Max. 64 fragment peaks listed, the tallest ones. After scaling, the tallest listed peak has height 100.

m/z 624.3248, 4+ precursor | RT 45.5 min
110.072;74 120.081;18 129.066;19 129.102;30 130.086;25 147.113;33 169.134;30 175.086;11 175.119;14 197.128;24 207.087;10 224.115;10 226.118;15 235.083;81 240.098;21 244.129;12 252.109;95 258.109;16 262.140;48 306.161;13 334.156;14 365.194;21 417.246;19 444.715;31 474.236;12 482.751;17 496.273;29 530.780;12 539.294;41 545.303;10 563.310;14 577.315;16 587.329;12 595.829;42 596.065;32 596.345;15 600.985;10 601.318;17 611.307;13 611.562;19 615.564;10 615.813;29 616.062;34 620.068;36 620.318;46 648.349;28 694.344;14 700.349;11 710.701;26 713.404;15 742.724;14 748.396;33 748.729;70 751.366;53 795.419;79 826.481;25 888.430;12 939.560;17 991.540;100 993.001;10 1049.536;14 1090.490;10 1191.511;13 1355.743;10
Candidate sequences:
* NHLTDRLNLIITSDHGMTTVDK (99%)
Formula: C105H176N32O36S; Calculated monoisotopic mass: 2493.2646 Da; Mass error: +2.2 ppm; Explained intensity: 57%; Protein's organism: Homo sapiens; Measured neutral mass: 2493.270 Da; Residues the ladder does not order: N1-H2, T4-N8, I10-T12, S13-D14, M17-V20
Assigned peaks: 147.113 y1, 262.140 y2, 694.344 y6, 751.366 y7, 888.430 y8, 444.715 y8²⁺, 1090.490 y10, 710.701 y19³⁺, 748.396 y20³⁺, 252.109 b2, 365.194 b3, 482.751 b8²⁺, 539.294 b9²⁺, 600.985 b16³⁺, 129.102 y1-H2O, 130.086 y1-NH3, 244.129 y2-H2O, 700.349 y13-H2O²⁺, 235.083 b2-NH3, 474.236 b8-NH3²⁺, 530.780 b9-NH3²⁺, 587.329 b10-NH3²⁺, 795.419 b14-NH3²⁺, 224.115 a2, 620.068 precursor-NH3⁴⁺, 110.072 imm H, 601.318 b16³⁺ iso1, 620.318 precursor-NH3⁴⁺ iso1, 748.729 y20³⁺ iso1

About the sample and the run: The biological source of the sample is Homo sapiens. Protease used: trypsin. Which fragmentation method? HCD.